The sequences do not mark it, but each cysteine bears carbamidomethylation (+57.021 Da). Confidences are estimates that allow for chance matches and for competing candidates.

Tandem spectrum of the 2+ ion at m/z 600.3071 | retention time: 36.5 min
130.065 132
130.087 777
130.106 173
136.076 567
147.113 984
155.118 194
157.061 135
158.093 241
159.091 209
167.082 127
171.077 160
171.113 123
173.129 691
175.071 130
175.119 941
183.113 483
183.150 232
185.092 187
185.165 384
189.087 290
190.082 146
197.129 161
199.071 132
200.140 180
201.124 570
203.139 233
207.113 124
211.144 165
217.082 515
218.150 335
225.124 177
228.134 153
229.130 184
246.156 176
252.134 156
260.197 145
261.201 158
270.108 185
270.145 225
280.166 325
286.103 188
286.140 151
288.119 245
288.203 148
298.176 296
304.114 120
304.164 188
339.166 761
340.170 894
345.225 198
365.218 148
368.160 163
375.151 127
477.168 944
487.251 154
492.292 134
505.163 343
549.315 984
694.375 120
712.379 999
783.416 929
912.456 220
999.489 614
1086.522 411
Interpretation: LSSEAYGFVAR (firm, 99%)
Modifications: none
Elemental formula: C54H82N14O17
Precursor error: +1.2 ppm
Matched intensity: 53%
Bonds covered: 10 of 10
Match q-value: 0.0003
Protein's organism: Equus caballus
Measured neutral mass: 1198.600 Da
Peak labels:
y6 712.379
y5 549.315
y1 175.119
y7 783.416
a2 173.129
y9 999.489
b2 201.124
immonium Y 136.076
SE internal 217.082
b2-H2O 183.113
y10 1086.522
SE-CO internal 189.087
SEA internal 288.119
y1-NH3 158.093
b3-H2O 270.145
y8 912.456
y3 345.225
SSE-H2O internal 286.103
GFV internal 304.164
SEA-H2O internal 270.108
y2-NH3 229.130
y2 246.156
YGF internal 368.160
SS-H2O internal 157.061
y4 492.292
SE-H2O internal 199.071
SS internal 175.071
SSEA internal 375.151
VA internal 171.113
SSE internal 304.114

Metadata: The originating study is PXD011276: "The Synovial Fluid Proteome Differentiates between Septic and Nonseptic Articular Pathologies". Origin (species): Equus caballus. The sample: material: synovial fluid; health: osteoarthritis; extract: ProteoMiner low-abundance protein enrichment, on-bead tryptic digest. Protein digestion was performed with trypsin. For these measurements the instrument was Q Exactive.